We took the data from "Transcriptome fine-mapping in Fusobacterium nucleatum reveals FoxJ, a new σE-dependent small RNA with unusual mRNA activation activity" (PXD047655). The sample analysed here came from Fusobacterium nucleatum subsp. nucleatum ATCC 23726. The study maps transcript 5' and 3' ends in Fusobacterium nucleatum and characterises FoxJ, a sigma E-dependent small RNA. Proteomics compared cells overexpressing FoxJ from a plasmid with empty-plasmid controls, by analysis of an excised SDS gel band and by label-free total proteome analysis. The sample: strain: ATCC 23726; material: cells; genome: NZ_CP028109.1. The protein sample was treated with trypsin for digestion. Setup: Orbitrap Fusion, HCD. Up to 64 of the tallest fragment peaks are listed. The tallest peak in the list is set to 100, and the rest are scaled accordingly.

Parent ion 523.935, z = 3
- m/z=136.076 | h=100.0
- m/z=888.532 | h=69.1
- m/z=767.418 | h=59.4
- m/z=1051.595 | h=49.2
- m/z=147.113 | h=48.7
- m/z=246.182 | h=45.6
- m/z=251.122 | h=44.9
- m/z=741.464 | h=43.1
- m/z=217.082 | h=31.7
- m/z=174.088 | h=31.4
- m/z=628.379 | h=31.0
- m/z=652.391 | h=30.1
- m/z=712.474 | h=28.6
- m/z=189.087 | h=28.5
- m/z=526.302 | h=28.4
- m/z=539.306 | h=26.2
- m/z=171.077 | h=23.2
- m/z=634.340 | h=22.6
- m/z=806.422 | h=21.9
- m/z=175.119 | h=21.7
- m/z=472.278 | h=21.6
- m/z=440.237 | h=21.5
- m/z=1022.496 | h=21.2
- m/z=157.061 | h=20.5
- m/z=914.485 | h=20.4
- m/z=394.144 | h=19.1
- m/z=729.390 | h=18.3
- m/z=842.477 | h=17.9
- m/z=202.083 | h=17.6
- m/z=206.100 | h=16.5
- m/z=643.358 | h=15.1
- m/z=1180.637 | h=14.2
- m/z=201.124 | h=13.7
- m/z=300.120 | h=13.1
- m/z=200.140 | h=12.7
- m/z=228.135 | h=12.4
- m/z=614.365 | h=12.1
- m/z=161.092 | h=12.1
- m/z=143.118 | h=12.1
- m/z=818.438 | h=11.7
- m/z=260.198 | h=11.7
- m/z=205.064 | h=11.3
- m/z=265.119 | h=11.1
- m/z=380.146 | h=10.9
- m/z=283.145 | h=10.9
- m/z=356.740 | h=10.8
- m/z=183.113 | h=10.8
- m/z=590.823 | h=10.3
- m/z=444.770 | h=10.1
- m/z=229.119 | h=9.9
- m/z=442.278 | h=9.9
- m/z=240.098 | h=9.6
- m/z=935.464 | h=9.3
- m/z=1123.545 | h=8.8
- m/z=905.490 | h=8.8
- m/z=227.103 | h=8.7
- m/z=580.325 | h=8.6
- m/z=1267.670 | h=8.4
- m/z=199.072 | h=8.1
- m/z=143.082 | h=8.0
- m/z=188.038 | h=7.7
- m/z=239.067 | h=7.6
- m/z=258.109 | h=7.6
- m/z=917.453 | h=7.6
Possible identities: {"NSTSEYFIRPEVK": "50%", "NSTSEYFLRPEVK": "50%"}
What each peak is (best match):
- imm. Y, 136.08
- y(1), 147.11
- int(ST-CO), 161.09
- int(ST-H2O), 171.08
- a(2), 174.09
- int(ST), 189.09
- int(SE-H2O), 199.07
- int(EV-CO), 201.12
- b(2), 202.08
- int(SE), 217.08
- int(PE), 227.10
- int(EV), 229.12
- y(2), 246.18
- int(SEY), 380.15
- y(7) 2+, 444.77
- y(4), 472.28
- y(8) 2+, 526.30
- int(YFIR), 580.33
- y(9) 2+, 590.82
- y(5), 628.38
- y(10) 2+, 634.34
- y(6), 741.46
- y(7), 888.53
- y(8), 1051.60
- y(9), 1180.64
- y(10), 1267.67